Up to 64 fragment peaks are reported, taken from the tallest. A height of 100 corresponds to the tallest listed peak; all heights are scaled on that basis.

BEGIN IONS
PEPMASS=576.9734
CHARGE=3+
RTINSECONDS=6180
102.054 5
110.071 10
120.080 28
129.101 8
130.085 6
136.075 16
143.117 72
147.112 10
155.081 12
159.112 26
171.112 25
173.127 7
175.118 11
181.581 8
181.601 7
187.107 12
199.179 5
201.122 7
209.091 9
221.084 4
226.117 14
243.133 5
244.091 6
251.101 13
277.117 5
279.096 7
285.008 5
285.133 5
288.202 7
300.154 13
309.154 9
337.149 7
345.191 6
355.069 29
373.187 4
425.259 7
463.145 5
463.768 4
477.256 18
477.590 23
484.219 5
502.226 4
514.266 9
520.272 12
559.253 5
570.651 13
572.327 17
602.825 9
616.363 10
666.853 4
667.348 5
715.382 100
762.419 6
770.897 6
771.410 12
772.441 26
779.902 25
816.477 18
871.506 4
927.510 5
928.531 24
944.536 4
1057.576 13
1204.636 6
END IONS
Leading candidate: GIEPGAFEGVTVFHIR (confidence 99%)
Modifications: none; Elemental formula: C80H121N21O22; Matched intensity: 64%; Bond coverage: 12 of 15; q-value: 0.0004; Protein's organism: Homo sapiens; Neutral mass: 1727.898 Da; Termini: one end was not made by the enzyme; Order taken from the database: G1-I2, G5-A6, T11-V12
Assignments:
102.054: imm(E)
110.071: imm(H)
120.080: imm(F)
143.117: a2
155.081: internal PG
171.112: b2
173.127: internal VT-CO
175.118: y1
201.122: internal VT
226.117: internal PGA
243.133: internal IE
277.117: internal FE
285.133: internal FH
288.202: y2
300.154: b3
373.187: internal PGAF
425.259: y3
477.256: y13^3
477.590: y13^3+i
502.226: internal PGAFE
520.272: y14^3
572.327: y4
602.825: y10^2
666.853: y12^2
715.382: y13^2
770.897: y14-H2O^2
772.441: y6
779.902: y14^2
871.506: y7
928.531: y8
1057.576: y9
1204.636: y10

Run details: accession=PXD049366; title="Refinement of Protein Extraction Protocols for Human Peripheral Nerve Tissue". Derived from Homo sapiens. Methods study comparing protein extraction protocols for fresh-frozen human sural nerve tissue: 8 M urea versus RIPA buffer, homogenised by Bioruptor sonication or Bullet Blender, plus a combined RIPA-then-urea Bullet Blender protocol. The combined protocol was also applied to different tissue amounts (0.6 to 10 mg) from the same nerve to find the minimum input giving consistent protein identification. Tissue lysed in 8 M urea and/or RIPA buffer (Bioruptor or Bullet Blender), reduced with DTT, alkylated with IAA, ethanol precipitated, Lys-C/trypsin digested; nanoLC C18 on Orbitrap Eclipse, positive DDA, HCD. Recorded for this sample: material: sural nerve tissue, fresh frozen; extract: RIPA buffer then 8 M urea, Bullet Blender; dose: 10000 µg tissue. The peptides come from proteins digested with trypsin. Recorded with HCD fragmentation (instrument: Orbitrap Eclipse).